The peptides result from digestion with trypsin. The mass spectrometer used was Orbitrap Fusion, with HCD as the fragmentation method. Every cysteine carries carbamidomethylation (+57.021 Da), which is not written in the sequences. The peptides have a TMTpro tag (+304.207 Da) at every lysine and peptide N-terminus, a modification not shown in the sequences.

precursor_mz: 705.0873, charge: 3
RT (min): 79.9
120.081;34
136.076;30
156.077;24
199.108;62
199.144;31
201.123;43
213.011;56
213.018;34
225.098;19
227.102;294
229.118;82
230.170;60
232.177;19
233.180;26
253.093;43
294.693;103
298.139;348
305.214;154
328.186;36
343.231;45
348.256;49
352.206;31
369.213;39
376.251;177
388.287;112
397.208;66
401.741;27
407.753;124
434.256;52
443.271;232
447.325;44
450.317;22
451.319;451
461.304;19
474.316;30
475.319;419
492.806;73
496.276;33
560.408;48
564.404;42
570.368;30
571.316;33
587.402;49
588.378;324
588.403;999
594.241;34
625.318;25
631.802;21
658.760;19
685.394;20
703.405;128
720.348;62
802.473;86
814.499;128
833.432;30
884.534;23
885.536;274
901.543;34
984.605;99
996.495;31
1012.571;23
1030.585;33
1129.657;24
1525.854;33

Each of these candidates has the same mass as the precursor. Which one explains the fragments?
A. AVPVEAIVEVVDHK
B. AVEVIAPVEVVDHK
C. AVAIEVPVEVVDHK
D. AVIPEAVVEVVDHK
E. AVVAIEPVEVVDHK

Pick D, AVIPEAVVEVVDHK. Number of matched b and y ions: 14 for A, 14 for B, 14 for C, 16 for D and 14 for E.

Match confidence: very strong, 99%
Peak annotations:
- y1, 451.319
- y2, 588.378
- y2^2, 294.693
- y3, 703.405
- y3^2, 352.206
- y4, 802.473
- y4^2, 401.741
- y5, 901.543
- y6, 1030.585
- y7, 1129.657
- b1, 376.251
- b2, 475.319
- b3, 588.403
- b5, 814.499
- b6, 885.536
- b7, 984.605
- y2-18, 570.368
- y3-18, 685.394
- y6-18, 1012.571
- a1, 348.256
- a2, 447.325
- a3, 560.408
- int(PE-28), 199.108
- int(VV), 199.144
- int(VE-28), 201.123
- int(DH-28), 225.098
- int(PE), 227.102
- int(VE), 229.118
- int(DH), 253.093
- int(PEA), 298.139
- int(VVE), 328.186
- int(PEAV), 397.208
- int(PEAVV), 496.276
- int(PEAVVE), 625.318
- cleaved tag, 305.214